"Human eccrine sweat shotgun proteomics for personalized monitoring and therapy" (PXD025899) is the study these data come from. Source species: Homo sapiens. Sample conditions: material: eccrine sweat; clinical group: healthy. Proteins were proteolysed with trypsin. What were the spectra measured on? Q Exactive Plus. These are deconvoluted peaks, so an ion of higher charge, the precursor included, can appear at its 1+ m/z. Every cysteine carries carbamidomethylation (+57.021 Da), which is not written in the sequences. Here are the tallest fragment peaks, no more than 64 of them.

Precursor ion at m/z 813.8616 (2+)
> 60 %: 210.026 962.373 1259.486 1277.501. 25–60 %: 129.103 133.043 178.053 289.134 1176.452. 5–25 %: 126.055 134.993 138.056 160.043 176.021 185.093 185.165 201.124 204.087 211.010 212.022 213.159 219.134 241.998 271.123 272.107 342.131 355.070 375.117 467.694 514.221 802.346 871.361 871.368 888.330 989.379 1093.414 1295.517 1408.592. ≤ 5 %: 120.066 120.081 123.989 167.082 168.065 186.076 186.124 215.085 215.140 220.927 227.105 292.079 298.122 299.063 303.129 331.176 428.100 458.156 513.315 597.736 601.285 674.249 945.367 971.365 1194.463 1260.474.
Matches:
- CKPEDTACMTTLVT - very strong
Mods: only the fixed ones; Formula: C65H111N17O25S3; Mass error: -0.8 ppm; Cleavages seen: 8 of 13; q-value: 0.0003; Protein: Secreted Ly-6/uPAR-related protein 1 (SLURP1, P55000); Residues: 43-56; Neutral mass: 1625.709 Da; Order not fixed by the main ion series: C1-K2, P3-A7
What each peak is: 120.07: y1; 219.13: y2; 289.13: b2; 802.35: b7; 962.37: b8; 1093.41: b9; 1194.46: b10; 597.74: b10^2; 1295.52: b11; 1408.59: b12; 201.12: y2-18; 271.12: b2-18; 272.11: b2-17; 1176.45: b10-18; 1277.50: b11-18; 133.04: a1; 185.17: int(LV-28); 213.16: int(LV); 215.14: int(TL); 227.11: int(PE); 292.08: int(CM); 342.13: int(PED); 674.25: int(PEDTAC)